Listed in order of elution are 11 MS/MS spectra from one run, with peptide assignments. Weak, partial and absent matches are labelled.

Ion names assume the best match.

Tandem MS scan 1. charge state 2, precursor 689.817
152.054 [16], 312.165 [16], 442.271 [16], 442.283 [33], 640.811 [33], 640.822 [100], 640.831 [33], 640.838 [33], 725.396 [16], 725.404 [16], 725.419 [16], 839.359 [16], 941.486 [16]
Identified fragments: {"y3-NH3": 312.165, "y4": 442.283, "prec-H3PO4++": 640.822, "y7": 725.396, "b9-H3PO4": 839.359}
Likeliest peptide: RGGSS[Phospho]EPADLPGR, long shot, 30% or RGGS[Phospho]SEPADLPGR, long shot, 30% or other, toss-up, 40%
Neutral mass: 1377.619 Da

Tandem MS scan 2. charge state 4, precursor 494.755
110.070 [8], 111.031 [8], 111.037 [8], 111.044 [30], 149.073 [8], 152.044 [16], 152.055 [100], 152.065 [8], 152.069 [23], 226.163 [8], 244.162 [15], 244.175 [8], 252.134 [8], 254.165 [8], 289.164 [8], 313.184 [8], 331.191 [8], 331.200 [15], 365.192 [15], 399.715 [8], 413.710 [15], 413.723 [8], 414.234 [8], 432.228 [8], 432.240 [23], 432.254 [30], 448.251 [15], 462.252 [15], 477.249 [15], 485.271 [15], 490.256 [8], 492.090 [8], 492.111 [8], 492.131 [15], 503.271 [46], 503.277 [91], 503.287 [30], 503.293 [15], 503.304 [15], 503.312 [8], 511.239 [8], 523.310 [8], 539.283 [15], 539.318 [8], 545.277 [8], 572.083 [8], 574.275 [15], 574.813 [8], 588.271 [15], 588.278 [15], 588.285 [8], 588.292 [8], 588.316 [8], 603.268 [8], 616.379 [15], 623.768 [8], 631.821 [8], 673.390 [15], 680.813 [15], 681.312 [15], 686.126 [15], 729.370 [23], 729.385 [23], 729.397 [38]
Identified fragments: {"Imm-H": 110.070, "a2": 226.163, "y2": 244.162, "int(PPG)": 252.134, "b2": 254.165, "y3-H2O": 313.184, "y3": 331.200, "b7-H3PO4++": 365.192, "b8-H3PO4++": 413.723, "y4-H2O": 414.234, "y4": 432.240, "b9-H3PO4++": 462.252, "int(PPPGAG)": 477.249, "y5-H2O": 485.271, "prec-H2O++++": 490.256, "y5": 503.287, "b9++": 511.239, "b11-H3PO4++": 539.283, "b11++": 588.271, "b5": 603.268, "b14-H3PO4++": 631.821, "y7": 673.390, "b14++": 680.813, "b14++ isotope": 681.312, "b7-H3PO4": 729.385}
Likeliest peptide: RPT[Phospho]PAHSPPPGAGGLATSPK, likely, 65% or RPTPAHS[Phospho]PPPGAGGLATSPK, long shot, 30%
Neutral mass: 1974.991 Da

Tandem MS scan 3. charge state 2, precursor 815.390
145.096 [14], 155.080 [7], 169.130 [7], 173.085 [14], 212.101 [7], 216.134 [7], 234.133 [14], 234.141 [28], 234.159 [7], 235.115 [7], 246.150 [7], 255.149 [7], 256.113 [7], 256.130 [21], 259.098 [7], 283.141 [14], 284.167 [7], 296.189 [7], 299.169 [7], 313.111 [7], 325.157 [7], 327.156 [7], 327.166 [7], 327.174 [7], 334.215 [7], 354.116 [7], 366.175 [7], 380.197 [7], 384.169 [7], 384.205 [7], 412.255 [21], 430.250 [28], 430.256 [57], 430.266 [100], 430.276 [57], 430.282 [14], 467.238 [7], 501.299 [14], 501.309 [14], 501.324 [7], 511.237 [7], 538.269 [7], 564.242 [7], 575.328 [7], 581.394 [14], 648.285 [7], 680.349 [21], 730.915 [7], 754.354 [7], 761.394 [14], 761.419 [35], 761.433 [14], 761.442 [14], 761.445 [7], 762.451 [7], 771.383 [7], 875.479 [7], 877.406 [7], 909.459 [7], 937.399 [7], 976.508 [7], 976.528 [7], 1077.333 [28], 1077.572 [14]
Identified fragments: {"a2": 145.096, "b2-H2O": 155.080, "y2-H2O": 216.134, "y2": 234.141, "b3-H3PO4": 256.130, "b4-H3PO4": 327.166, "y4-H2O": 412.255, "y4": 430.266, "y5": 501.299, "y13-H3PO4++": 680.349, "y7": 761.419, "y8": 875.479, "y9": 976.508, "y10": 1077.572}
Likeliest peptide: TAT[Phospho]AQTTNPYAPVSK, likely, 80% or T[Phospho]ATAQTTNPYAPVSK, long shot, 10% or TATAQT[Phospho]TNPYAPVSK, long shot, 5%
Neutral mass: 1628.765 Da

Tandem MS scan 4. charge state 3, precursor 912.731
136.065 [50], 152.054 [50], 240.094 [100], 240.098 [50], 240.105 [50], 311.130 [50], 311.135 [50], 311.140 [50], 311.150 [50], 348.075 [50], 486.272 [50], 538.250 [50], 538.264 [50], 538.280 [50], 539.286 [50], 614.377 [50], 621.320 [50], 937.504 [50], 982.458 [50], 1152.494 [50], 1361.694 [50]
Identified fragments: {"b2": 240.098, "b3": 311.135, "y4": 486.272, "b5": 538.264, "y8": 937.504}
Likeliest peptide: [Gln->pyro-Glu]-QQAQVTAAEDT[Phospho]AS[Phospho]EPEPEPKPVDR, toss-up, 50% or [Gln->pyro-Glu]-QQAQVT[Phospho]AAEDTAS[Phospho]EPEPEPKPVDR, long shot, 25% or [Gln->pyro-Glu]-QQAQVT[Phospho]AAEDT[Phospho]ASEPEPEPKPVDR, long shot, 15%
Neutral mass: 2735.171 Da

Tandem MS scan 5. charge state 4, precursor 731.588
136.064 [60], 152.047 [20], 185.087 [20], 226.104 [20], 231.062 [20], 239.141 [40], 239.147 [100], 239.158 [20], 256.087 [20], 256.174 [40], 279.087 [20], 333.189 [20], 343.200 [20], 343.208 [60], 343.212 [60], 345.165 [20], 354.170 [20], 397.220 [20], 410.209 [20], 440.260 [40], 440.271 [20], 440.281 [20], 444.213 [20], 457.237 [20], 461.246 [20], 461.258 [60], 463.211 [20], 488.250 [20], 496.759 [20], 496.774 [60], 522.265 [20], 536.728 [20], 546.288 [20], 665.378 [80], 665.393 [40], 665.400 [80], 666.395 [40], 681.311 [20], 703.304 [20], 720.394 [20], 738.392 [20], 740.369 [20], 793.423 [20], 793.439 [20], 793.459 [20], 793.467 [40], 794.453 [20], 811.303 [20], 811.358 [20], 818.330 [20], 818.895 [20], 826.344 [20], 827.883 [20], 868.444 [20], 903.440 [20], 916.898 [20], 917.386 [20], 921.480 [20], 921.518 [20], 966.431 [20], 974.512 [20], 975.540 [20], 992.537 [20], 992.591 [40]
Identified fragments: {"b2-NH3": 239.147, "b2": 256.174, "b6++": 333.189, "y3": 343.208, "b7++": 397.220, "b4": 440.260, "b8++": 461.246, "b9-NH3++": 488.250, "b9++": 496.774, "y11-H3PO4++": 536.728, "b6": 665.378, "b7": 793.439, "y7": 818.330, "b16-H2O++": 868.444, "y18-H3PO4++": 917.386, "b8": 921.480, "b9-H2O": 974.512, "b9": 992.537}
Likeliest peptide: VRPSPQQQAVLYDEAAAGGS[Phospho]HGNS[Phospho]PAR, likely, 75% or VRPSPQQQAVLY[Phospho]DEAAAGGSHGNS[Phospho]PAR, long shot, 15%
Neutral mass: 2922.323 Da

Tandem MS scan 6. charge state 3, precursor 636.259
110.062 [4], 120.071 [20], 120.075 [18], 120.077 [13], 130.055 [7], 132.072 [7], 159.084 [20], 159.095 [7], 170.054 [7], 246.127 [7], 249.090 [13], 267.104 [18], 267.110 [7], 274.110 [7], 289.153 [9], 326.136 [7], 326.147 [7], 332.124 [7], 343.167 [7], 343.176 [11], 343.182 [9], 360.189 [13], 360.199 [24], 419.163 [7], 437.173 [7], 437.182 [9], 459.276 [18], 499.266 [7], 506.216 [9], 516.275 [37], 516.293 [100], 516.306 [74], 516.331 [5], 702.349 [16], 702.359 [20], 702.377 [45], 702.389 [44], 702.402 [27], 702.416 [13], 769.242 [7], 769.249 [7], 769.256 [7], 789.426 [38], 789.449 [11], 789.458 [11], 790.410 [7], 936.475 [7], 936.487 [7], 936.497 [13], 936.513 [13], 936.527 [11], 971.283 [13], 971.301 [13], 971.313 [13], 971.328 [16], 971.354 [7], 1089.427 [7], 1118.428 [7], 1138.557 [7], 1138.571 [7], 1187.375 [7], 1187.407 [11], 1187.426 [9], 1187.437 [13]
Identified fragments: {"Imm-W": 159.095, "b2": 267.110, "y3-NH3": 343.176, "y3": 360.199, "b4-H2O": 437.182, "y4": 459.276, "y5-NH3": 499.266, "y5": 516.293, "y6": 702.377, "b6": 769.242, "y8": 936.475, "b8": 971.283, "y10": 1138.557, "b10-H2O": 1187.375}
Likeliest peptide: HETSS[Phospho]M[Oxidation]SDFSWGVANR, long shot, 35% or HET[Phospho]SSM[Oxidation]SDFSWGVANR, long shot, 20% or HETS[Phospho]SM[Oxidation]SDFSWGVANR, long shot, 20% or HETSSM[Oxidation]S[Phospho]DFSWGVANR, long shot, 15%
Neutral mass: 1905.755 Da

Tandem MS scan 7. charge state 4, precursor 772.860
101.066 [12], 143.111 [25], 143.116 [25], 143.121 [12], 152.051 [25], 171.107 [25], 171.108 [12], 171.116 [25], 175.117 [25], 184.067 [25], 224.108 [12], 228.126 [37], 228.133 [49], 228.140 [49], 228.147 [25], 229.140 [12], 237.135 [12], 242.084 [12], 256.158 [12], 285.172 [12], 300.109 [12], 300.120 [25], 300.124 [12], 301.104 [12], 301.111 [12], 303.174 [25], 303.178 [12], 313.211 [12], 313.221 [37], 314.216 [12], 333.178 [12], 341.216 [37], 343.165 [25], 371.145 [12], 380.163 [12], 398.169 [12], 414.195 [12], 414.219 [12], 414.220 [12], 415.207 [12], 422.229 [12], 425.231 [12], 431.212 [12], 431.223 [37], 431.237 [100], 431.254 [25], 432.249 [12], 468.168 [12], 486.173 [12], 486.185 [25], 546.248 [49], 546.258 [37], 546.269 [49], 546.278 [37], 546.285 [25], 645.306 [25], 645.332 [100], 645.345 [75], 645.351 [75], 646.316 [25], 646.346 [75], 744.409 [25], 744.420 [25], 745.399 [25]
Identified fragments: {"a2": 143.116, "b2": 171.116, "y1": 175.117, "b3": 228.133, "y2-H2O": 228.147, "int(PSD)": 300.120, "y3": 303.178, "a4": 313.221, "b4": 341.216, "y4": 431.237, "int(PSDAD)": 486.185, "y5": 546.258, "y6": 645.332, "y7": 744.409}
Likeliest peptide: AVGLPSDADMGNS[Phospho]EVGHNALGSGQVVDQGAR, toss-up, 45% or AVGLPSDADMGNSEVGHNALGS[Phospho]GQVVDQGAR, long shot, 25% or AVGLPS[Phospho]DADMGNSEVGHNALGSGQVVDQGAR, long shot, 20%
Neutral mass: 3087.411 Da

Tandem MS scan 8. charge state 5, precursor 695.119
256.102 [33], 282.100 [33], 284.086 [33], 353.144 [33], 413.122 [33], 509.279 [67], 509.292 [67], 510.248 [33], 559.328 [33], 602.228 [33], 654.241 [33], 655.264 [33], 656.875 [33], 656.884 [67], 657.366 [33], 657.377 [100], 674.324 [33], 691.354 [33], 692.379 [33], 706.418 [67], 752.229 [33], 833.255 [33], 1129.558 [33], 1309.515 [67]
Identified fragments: {"y10++": 509.279, "b5-H3PO4": 510.248, "y13++": 656.875, "y7-NH3": 674.324, "y7": 691.354, "y14++": 706.418, "b12": 1309.515}
Likeliest peptide: VPM[Oxidation]S[Phospho]PVGSDDEVPS[Phospho]DAEGDVPVVGIRPSGGAFR, toss-up, 40% or VPM[Oxidation]S[Phospho]PVGS[Phospho]DDEVPSDAEGDVPVVGIRPSGGAFR, long shot, 10% or VPM[Oxidation]SPVGS[Phospho]DDEVPS[Phospho]DAEGDVPVVGIRPSGGAFR, long shot, 5% or other, toss-up, 45%
Neutral mass: 3470.559 Da

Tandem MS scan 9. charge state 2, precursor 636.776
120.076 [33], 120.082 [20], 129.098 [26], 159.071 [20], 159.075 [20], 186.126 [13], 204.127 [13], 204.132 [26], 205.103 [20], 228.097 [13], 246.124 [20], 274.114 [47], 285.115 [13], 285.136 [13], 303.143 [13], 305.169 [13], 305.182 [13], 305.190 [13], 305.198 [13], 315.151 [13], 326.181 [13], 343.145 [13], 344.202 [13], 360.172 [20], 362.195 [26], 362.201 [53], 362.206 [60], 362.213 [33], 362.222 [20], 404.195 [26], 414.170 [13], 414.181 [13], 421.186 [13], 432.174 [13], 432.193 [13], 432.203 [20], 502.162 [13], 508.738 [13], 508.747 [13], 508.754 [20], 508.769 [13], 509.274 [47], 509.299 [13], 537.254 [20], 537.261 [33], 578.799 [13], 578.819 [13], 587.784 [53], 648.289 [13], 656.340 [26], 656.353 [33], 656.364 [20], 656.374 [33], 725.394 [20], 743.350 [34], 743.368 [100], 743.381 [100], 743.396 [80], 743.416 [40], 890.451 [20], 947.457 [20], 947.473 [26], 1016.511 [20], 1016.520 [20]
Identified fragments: {"Imm-F": 120.082, "b2": 159.075, "y2": 204.132, "b3-H3PO4": 228.097, "b4-H3PO4": 285.115, "y3": 305.182, "y4": 362.201, "b5-H3PO4": 432.193, "y10-H3PO4++": 508.747, "y5": 509.274, "y11-H3PO4++": 537.254, "prec-H3PO4++": 587.784, "y6": 656.340, "y7": 743.368, "y8": 890.451, "y9": 947.457}
Likeliest peptide: TGS[Phospho]GFSFFGTGK, near certain, 98%
Theoretical neutral mass: 1271.5224 Da; Neutral mass: 1271.537 Da

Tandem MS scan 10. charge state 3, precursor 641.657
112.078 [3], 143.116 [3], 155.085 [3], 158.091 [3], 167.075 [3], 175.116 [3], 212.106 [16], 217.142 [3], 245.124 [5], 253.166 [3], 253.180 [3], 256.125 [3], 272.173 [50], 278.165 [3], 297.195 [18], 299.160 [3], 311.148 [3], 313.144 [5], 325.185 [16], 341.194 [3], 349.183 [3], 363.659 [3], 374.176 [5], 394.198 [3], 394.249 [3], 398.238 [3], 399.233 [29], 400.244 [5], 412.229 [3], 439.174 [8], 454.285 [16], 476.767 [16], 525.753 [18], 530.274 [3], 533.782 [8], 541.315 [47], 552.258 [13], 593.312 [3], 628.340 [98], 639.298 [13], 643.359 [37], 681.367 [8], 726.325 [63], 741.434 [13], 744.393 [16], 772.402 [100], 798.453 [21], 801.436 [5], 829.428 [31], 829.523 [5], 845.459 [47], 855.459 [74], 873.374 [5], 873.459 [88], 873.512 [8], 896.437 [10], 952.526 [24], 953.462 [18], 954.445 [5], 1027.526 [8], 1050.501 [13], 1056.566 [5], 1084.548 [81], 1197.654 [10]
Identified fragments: {"y1-NH3": 158.091, "y1": 175.116, "int(PGG)": 212.106, "y2": 272.173, "y5-H2O++": 311.148, "y3-H3PO4": 341.194, "y6++": 363.659, "int(PFE)": 374.176, "b3": 399.233, "y3": 439.174, "y4-H3PO4": 454.285, "y10-H3PO4++": 476.767, "y10++": 525.753, "int(RPFE)": 530.274, "b10-H2O++": 533.782, "y5-H3PO4": 541.315, "y4": 552.258, "y6-H3PO4": 628.340, "y5": 639.298, "b5": 643.359, "y6": 726.325, "y7-H3PO4": 741.434, "b6": 772.402, "y8-H3PO4": 798.453, "a7": 845.459, "y9-H3PO4": 855.459, "b7": 873.459, "y8": 896.437, "y10-H3PO4": 952.526, "y9": 953.462, "b9": 1027.526, "y10": 1050.501, "b10": 1084.548, "b11": 1197.654}
Likeliest peptide: [Acetyl]-SLRPFETPGGLSSLS[Phospho]PR, near certain, 99%
Theoretical neutral mass: 1921.9299 Da; Neutral mass: 1921.949 Da

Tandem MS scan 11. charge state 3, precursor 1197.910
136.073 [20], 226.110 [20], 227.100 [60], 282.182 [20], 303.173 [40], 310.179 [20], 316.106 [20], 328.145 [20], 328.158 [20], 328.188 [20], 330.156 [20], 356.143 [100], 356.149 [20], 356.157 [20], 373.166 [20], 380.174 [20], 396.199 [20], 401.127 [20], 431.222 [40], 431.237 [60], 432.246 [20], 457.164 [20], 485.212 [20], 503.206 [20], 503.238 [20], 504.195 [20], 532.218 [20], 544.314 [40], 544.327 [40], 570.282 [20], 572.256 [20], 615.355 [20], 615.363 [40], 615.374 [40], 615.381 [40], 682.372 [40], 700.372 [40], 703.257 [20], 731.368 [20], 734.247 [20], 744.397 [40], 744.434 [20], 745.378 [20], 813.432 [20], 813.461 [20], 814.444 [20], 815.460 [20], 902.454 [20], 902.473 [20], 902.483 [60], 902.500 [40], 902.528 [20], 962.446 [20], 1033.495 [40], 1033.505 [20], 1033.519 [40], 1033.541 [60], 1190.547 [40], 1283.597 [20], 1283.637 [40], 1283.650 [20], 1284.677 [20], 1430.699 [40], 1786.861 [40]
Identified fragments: {"Imm-Y": 136.073, "int(ALP)": 282.182, "y2": 303.173, "b3-H2O": 310.179, "b3": 328.188, "int(PEE)": 356.143, "y3": 431.237, "y4": 544.314, "y5": 615.355, "y6": 744.397, "b7": 813.432, "y8": 902.473, "y9": 1033.505, "b10": 1190.547, "y11": 1283.597, "y12": 1430.699}
Likeliest peptide: [Acetyl]-ATIDKEIFDDSTEDALPEEFSYMSAEAIQQR, very likely, 90%
Theoretical neutral mass: 3590.6247 Da; Neutral mass: 3590.708 Da

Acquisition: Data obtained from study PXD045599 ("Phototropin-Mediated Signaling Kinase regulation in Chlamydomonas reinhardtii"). The biological material was derived from Chlamydomonas reinhardtii. Protease for the digest: trypsin. Run on TripleTOF 5600.